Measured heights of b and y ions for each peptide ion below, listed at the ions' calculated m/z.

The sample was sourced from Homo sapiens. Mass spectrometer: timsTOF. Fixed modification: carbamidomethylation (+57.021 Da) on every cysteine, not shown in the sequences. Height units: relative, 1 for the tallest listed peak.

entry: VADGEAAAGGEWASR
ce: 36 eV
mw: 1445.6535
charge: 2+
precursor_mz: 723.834
msms:
  262.151: 1.000  # y2+
  519.267: 0.460  # y4+
  543.241: 0.770  # b6+
  648.310: 0.372  # y5+
  685.315: 0.354  # b8+
  705.331: 0.398  # y6+
  762.353: 0.080  # y7+
  799.358: 0.363  # b10+
  833.390: 0.442  # y8+
  904.427: 0.504  # y9+
  975.464: 0.265  # y10+

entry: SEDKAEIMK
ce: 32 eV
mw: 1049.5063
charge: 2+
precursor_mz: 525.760
msms:
  278.153: 0.601  # y2+
  332.109: 0.477  # b3+
  391.237: 0.072  # y3+
  460.204: 0.065  # b4+
  520.280: 0.438  # y4+
  531.241: 0.484  # b5+
  591.317: 0.562  # y5+
  660.284: 0.889  # b6+
  719.412: 0.412  # y6+
  773.368: 0.556  # b7+
  834.439: 1.000  # y7+
  904.408: 0.209  # b8+
  963.482: 0.536  # y8+

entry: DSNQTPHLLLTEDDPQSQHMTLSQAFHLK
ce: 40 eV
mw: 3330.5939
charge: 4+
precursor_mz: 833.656
msms:
  260.197: 0.605  # y2+
  397.256: 0.061  # y3+
  445.168: 0.422  # b4+
  503.751: 0.476  # b9++
  544.324: 0.401  # y4+
  546.215: 0.782  # b5+
  560.293: 0.538  # b10++
  588.316: 0.544  # y10++
  615.361: 0.326  # y5+
  656.845: 0.442  # y11++
  743.420: 0.136  # y6+
  764.390: 0.449  # y13++
  780.327: 0.694  # b7+
  790.365: 0.483  # b14++
  828.420: 0.401  # y14++
  830.452: 0.449  # y7+
  876.946: 0.694  # y15++
  893.411: 0.803  # b8+
  934.460: 0.326  # y16++
  943.536: 0.238  # y8+
  991.973: 0.306  # y17++
  1006.495: 0.252  # b9+
  1044.584: 0.224  # y9+
  1056.494: 0.871  # y18++
  1107.018: 0.680  # y19++
  1119.579: 0.313  # b10+
  1163.560: 1.000  # y20++
  1175.624: 0.231  # y10+
  1220.102: 0.476  # y21++
  1220.627: 0.463  # b11+

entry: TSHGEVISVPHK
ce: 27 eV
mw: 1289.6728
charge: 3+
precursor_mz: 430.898
msms:
  284.166: 0.479  # y5++
  284.172: 0.579  # y2+
  326.146: 0.258  # b3+
  381.224: 0.555  # y3+
  383.167: 0.344  # b4+
  480.293: 0.201  # y4+
  512.210: 0.335  # b5+
  567.325: 0.512  # y5+
  595.320: 0.100  # y11++
  611.278: 1.000  # b6+
  680.409: 0.225  # y6+
  724.362: 0.249  # b7+
  811.394: 0.206  # b8+
  910.463: 0.306  # b9+

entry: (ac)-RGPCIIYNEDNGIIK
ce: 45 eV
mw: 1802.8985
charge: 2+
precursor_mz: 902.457
msms:
  260.197: 0.727  # y2+
  430.302: 0.470  # y4+
  788.415: 0.615  # y7+
  902.455: 1.000  # b7+
  902.458: 0.564  # y8+
  1544.716: 0.376  # b13+
  1657.800: 0.103  # b14+

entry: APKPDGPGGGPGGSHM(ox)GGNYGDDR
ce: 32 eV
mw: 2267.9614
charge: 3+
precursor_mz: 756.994
msms:
  290.146: 0.962  # y2+
  297.192: 0.188  # b3+
  462.194: 0.384  # y4+
  466.235: 0.677  # b11++
  509.272: 0.556  # b5+
  566.293: 0.436  # b6+
  625.258: 0.910  # y5+
  635.302: 0.669  # b15++
  663.346: 0.579  # b7+
  718.286: 0.428  # y14++
  737.331: 0.646  # b17++
  739.301: 0.579  # y6+
  777.389: 0.150  # b9+
  796.322: 0.428  # y7+
  852.345: 0.917  # y18++
  853.344: 0.384  # y8+
  880.856: 0.639  # y19++
  986.896: 0.602  # y21++
  990.419: 0.556  # b22++
  1000.379: 0.338  # y9+
  1047.932: 0.173  # b23++
  1050.943: 1.000  # y22++
  1137.438: 0.481  # y10+
  1269.597: 0.271  # b15+